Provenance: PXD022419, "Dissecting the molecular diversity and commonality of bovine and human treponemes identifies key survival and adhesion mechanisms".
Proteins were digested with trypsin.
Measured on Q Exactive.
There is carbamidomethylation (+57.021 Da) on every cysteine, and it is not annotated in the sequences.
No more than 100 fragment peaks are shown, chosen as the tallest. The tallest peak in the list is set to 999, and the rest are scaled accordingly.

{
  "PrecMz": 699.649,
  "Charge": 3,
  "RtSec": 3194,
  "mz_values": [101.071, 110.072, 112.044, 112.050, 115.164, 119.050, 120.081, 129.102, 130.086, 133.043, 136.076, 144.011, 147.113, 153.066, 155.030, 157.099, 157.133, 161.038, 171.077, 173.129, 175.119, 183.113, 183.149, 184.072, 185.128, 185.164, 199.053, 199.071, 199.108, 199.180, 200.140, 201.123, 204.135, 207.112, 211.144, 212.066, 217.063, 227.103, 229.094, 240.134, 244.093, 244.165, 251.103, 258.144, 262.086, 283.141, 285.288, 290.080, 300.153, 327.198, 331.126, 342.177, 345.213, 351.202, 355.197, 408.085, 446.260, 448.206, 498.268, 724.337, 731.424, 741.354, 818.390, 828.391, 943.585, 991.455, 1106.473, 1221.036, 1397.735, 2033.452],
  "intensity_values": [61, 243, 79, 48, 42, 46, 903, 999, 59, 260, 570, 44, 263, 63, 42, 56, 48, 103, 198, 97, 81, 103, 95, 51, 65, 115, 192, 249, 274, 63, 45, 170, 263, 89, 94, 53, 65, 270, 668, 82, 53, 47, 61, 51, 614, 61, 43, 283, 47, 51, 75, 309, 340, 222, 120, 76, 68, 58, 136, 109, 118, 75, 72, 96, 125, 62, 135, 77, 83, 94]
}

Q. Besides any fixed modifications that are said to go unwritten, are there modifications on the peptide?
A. No reportable modification.

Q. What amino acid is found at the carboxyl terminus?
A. That is lysine (K).

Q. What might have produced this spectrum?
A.
1. CEPEKFSIDYSQDFFGK - firm, 99%

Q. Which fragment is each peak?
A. 129.102 y1-H2O, 120.081 imm F, 262.086 a2, 136.076 imm Y, 290.080 b2, 147.113 y1, 204.135 y2, 133.043 a1, 351.202 y3, 498.268 y4, 1106.473 b9, 355.197 internal PEK, 724.337 y6-NH3, 828.391 y7, 331.126 internal SQD, 741.354 y6, 991.455 b8, 101.071 imm Q, 130.086 y1-NH3
Further peaks fit a co-eluting peptide: NNLILVTAITPTK [z=2] - 229.094 b2, 342.177 b3, 345.213 y3, 446.260 y4, 731.424 y7, 943.585 y9